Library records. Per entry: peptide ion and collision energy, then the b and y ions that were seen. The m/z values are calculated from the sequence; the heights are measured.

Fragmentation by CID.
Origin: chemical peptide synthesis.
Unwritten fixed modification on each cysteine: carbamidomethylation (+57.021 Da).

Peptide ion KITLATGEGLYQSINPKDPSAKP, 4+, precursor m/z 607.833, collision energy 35
242.1863(0.01) [b2]
244.1656(0.01) [y2]
248.1413(0.01) [y7^3+]
250.1474(0.01) [y5^2+]
264.1812(0.01) [b5^2+]
280.4922(0.01) [y8^3+]
315.2027(0.01) [y3]
318.5065(0.01) [y9^3+]
343.2158(0.01) [b7^2+]
343.2340(0.01) [b3]
356.2012(0.01) [y10^3+]
385.2119(0.01) [y11^3+]
402.2347(0.01) [y4]
407.7371(0.04) [b8^2+]
420.2347(0.04) [y8^2+]
427.8981(0.04) [y12^3+]
436.2478(0.05) [b9^2+]
456.3181(0.04) [b4]
477.2562(0.11) [y9^2+]
482.2525(0.30) [y13^3+]
492.7899(0.16) [b10^2+]
499.2875(0.10) [y5]
519.9472(0.08) [y14^3+]
527.3552(0.09) [b5]
533.7982(0.11) [y10^2+]
538.9544(0.12) [y15^3+]
574.3215(0.17) [b11^2+]
577.3142(0.15) [y11^2+]
581.9686(0.06) [y16^3+]
600.9757(0.01) [y17^3+]
614.3144(0.02) [y6]
628.4028(0.05) [b6]
634.6583(0.06) [y18^3+]
638.3508(0.08) [b12^2+]
641.3435(0.45) [y12^2+]
644.0142(0.03) [b18^3+]
658.3373(0.02) [y19^3+]
676.3651(0.01) [b19^3+]
681.8668(0.07) [b13^2+]
685.4243(0.03) [b7]
696.0320(0.03) [y20^3+]
705.3758(0.04) [b20^3+]
722.8752(1.00) [y13^2+]
729.7146(0.07) [y21^3+]
738.4089(0.04) [b14^2+]
742.4094(0.01) [y7]
767.4092(0.03) [y22^3+]
771.7532(0.15) [b22^3+]
779.4172(0.10) [y14^2+]
795.4303(0.05) [b15^2+]
807.9279(0.22) [y15^2+]
814.4669(0.07) [b8]
839.4622(0.02) [y8]
871.4883(0.09) [b9]
872.4492(0.07) [y16^2+]
900.9600(0.02) [y17^2+]
951.4838(0.01) [y18^2+]
953.5051(0.01) [y9]
965.5176(0.01) [b18^2+]
984.5724(0.08) [b10]
1043.5444(0.01) [y20^2+]
1057.5601(0.01) [b20^2+]
1066.5891(0.01) [y10]
1093.0786(0.01) [b21^2+]
1094.0682(0.01) [y21^2+]
1147.6357(0.01) [b11]
1150.6102(0.01) [y22^2+]
1153.6212(0.01) [y11]
1157.1261(0.01) [b22^2+]
1362.7263(0.01) [b13]

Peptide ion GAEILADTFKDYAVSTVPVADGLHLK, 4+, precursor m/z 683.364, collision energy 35
228.1343(0.01) [y6^3+]
258.1085(0.06) [b3]
260.1969(0.01) [y2]
284.1843(0.01) [y5^2+]
317.1870(0.01) [y9^3+]
350.2098(0.01) [y10^3+]
371.1925(0.08) [b4]
383.8924(0.01) [y11^3+]
397.2558(0.01) [y3]
445.9259(0.03) [y13^3+]
475.2769(0.18) [y9^2+]
484.2766(0.10) [b5]
510.3398(0.01) [y4]
524.8111(0.06) [y10^2+]
555.3137(0.08) [b6]
567.3613(0.03) [y5]
575.3350(0.11) [y11^2+]
581.2930(0.05) [b11^2+]
605.0000(0.05) [y17^3+]
618.8510(0.49) [y12^2+]
654.0228(0.06) [y18^3+]
662.8246(0.11) [b12^2+]
668.3852(0.33) [y13^2+]
698.3432(0.20) [b13^2+]
703.9037(0.12) [y14^2+]
726.0477(0.20) [y20^3+]
747.8774(0.16) [b14^2+]
753.4254(0.07) [y7]
771.3883(0.01) [b8]
785.4354(0.05) [y15^2+]
787.4214(1.00) [y22^3+]
791.3934(0.08) [b15^2+]
825.1161(0.49) [y23^3+]
842.9489(0.14) [y16^2+]
852.4938(0.01) [y8]
862.1146(0.08) [b25^3+]
891.8093(0.01) [y25^3+]
906.9963(0.01) [y17^2+]
918.4567(0.03) [b9]
949.5466(0.29) [y9]
980.5306(0.01) [y18^2+]
989.5120(0.01) [b19^2+]
1025.0306(0.01) [b20^2+]
1046.5516(0.01) [b10]
1048.6150(0.01) [y10]
1082.5441(0.01) [b21^2+]
1088.5679(0.01) [y20^2+]
1149.6626(0.01) [y11]
1161.5786(0.06) [b11]
1167.5968(0.01) [b23^2+]
1180.6284(0.01) [y22^2+]
1236.6947(0.01) [y12]
1301.6918(0.01) [y24^2+]
1324.6420(0.01) [b12]
1395.6791(0.01) [b13]
1406.8002(0.01) [y14]
1494.7474(0.01) [b14]
1684.8905(0.01) [y16]
1781.8956(0.01) [b17]

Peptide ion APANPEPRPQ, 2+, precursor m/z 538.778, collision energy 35
169.0972(0.04) [b2]
240.1343(0.04) [b3]
244.1292(0.03) [y2]
354.1772(0.32) [b4]
362.1928(0.18) [y6^2+]
400.2303(0.02) [y3]
417.2169(0.01) [b8^2+]
419.2143(0.06) [y7^2+]
451.2299(0.02) [b5]
454.7329(0.01) [y8^2+]
465.7432(0.01) [b9^2+]
497.2831(0.44) [y4]
503.2592(0.32) [y9^2+]
580.2725(0.15) [b6]
626.3256(0.04) [y5]
677.3253(0.01) [b7]
723.3784(1.00) [y6]
833.4265(0.02) [b8]
837.4213(0.13) [y7]
908.4584(0.11) [y8]
930.4792(0.01) [b9]
1005.5112(0.01) [y9]

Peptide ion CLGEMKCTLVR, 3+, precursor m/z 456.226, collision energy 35
175.1190(0.03) [y1]
194.1394(0.01) [y3^2+]
274.1220(0.16) [b2]
274.1874(0.16) [y2]
324.6785(0.06) [y5^2+]
331.1435(0.03) [b3]
360.1644(0.03) [b6^2+]
387.2714(0.06) [y3]
388.7260(0.08) [y6^2+]
440.1797(0.07) [b7^2+]
454.2462(0.01) [y7^2+]
460.1860(0.01) [b4]
488.3191(0.09) [y4]
490.7036(0.02) [b8^2+]
518.7675(0.03) [y8^2+]
547.2456(1.00) [b9^2+]
547.2783(1.00) [y9^2+]
591.2265(0.04) [b5]
596.7798(0.02) [b10^2+]
603.8203(0.10) [y10^2+]
648.3497(0.20) [y5]
719.3215(0.03) [b6]
776.4447(0.01) [y6]
879.3522(0.01) [b7]
907.4852(0.01) [y7]
980.3998(0.01) [b8]
1093.4839(0.01) [b9]
1093.5493(0.01) [y9]

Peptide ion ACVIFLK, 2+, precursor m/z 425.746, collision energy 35
147.1128(0.04) [y1]
232.0750(0.34) [b2]
260.1969(0.05) [y2]
310.2125(0.01) [y5^2+]
331.1435(0.16) [b3]
390.2278(0.15) [y6^2+]
407.2653(0.15) [y3]
444.2275(0.04) [b4]
520.3494(0.35) [y4]
591.2960(0.04) [b5]
619.4178(1.00) [y5]
704.3800(0.07) [b6]
779.4484(0.02) [y6]

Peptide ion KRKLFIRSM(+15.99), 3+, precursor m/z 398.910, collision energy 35
143.1053(0.01) [b2^2+]
166.0532(0.16) [y1]
205.0968(0.01) [y3^2+]
207.1528(0.07) [b3^2+]
253.0853(0.08) [y2]
263.6948(0.12) [b4^2+]
285.2033(0.09) [b2]
335.1731(0.24) [y5^2+]
337.2290(0.38) [b5^2+]
391.7151(0.03) [y6^2+]
409.1864(0.33) [y3]
413.2983(0.18) [b3]
455.7626(0.08) [y7^2+]
471.8216(0.10) [b7^2+]
522.2704(1.00) [y4]
526.3824(0.10) [b4]
533.8131(0.12) [y8^2+]
669.3389(0.33) [y5]
673.4508(0.03) [b5]
782.4229(0.04) [y6]
786.5349(0.01) [b6]
910.5179(0.01) [y7]